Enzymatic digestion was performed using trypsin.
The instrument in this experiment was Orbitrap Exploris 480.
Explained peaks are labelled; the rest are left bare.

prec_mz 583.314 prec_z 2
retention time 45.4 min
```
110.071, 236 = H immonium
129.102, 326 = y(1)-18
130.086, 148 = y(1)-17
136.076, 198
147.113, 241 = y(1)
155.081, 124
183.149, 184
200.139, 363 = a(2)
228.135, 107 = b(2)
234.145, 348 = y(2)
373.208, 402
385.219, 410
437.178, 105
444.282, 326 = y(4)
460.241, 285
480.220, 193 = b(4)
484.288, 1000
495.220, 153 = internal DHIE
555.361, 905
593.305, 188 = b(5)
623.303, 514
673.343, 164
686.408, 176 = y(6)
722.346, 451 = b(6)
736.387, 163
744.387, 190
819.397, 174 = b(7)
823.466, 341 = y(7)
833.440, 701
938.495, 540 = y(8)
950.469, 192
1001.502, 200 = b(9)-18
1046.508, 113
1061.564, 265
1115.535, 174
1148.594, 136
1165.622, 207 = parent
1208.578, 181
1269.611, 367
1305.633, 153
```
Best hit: NIDHIEPISK [confident]
PTMs: none
Molecular formula: C51H84N14O17
Share of listed intensity explained: 41%
Bond coverage: 8 of 9
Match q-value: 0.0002
Observed mass: 1164.613 Da
Termini: one end was not made by the enzyme